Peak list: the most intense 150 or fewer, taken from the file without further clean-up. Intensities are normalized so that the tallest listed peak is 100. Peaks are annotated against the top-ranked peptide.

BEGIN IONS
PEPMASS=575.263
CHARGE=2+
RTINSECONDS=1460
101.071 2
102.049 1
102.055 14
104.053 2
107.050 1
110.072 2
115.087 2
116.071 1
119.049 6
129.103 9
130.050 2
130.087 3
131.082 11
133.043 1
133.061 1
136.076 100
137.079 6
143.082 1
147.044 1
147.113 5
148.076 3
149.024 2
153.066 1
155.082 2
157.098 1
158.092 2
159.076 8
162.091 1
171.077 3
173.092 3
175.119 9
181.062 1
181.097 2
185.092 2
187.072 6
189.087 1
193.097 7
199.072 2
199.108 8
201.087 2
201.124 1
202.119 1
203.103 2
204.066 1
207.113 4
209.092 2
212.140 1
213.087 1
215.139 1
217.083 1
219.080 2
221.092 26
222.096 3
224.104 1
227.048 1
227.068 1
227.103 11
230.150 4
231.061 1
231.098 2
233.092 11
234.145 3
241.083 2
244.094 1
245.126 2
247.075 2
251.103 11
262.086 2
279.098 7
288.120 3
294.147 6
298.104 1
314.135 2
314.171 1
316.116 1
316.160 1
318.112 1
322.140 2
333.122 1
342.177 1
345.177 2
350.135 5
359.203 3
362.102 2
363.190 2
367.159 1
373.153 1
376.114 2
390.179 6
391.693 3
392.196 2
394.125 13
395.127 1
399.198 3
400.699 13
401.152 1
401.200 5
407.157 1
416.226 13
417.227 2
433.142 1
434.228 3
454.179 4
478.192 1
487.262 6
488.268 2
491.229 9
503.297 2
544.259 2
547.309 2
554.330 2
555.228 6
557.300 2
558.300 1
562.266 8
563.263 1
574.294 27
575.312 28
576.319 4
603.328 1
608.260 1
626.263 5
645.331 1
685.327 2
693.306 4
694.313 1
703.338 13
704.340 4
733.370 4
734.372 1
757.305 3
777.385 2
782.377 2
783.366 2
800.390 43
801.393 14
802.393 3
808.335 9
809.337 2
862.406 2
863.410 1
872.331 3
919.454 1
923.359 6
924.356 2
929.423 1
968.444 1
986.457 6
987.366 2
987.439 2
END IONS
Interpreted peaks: 175.119: y1 +R | 359.203: y3 +PS | 416.226: y4 +G | 487.262: y5 +A | 703.338: y7 +ES | 800.390: y8 +P | 400.699: y8^2 | 986.457: y10 +GE | 221.092: b2 +YG | 350.135: b3 +E | 158.092: y1-NH3 | 245.126: y2-NH3 | 342.177: y3-NH3 | 399.198: y4-NH3 | 685.327: y7-H2O | 782.377: y8-H2O | 783.366: y8-NH3 | 391.693: y8-H2O^2 | 968.444: y10-H2O | 193.097: a2 | 322.140: a3 | 131.082: internal-SA-CO | 155.082: internal-GP | 157.098: internal-PS-CO | 159.076: internal-SA | 185.092: internal-PS | 187.072: internal-GE | 189.087: internal-ES-CO | 199.072: internal-ES-H2O | 199.108: internal-EP-CO | 209.092: internal-EP-H2O | 217.083: internal-ES | 227.103: internal-EP | 288.120: internal-ESA | 314.135: internal-PES | 102.055: immonium E | 136.076: immonium Y | 137.079: immonium Y isotope | 222.096: b2 isotope | 392.196: y8-H2O^2 isotope | 401.200: y8^2 isotope | 417.227: y4 isotope | 488.268: y5 isotope | 704.340: y7 isotope | 801.393: y8 isotope | 802.393: y8 2nd isotope
ID: YGEPESAGPSR
Certainty: 0.99
Other candidates: none close
Mods: none; Calculated monoisotopic mass: 1148.5098 Da; Intensity explained: 55%; Cleavages seen: 8 of 10; Protein: Emerin (EMD, P50402); Residues: 105-115; Protein's organism: Homo sapiens; Observed mass: 1148.511 Da; Order not shown by the fragments: E5-S6, P9-S10

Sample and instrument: Taxon: Homo sapiens. Fragmentation used: HCD.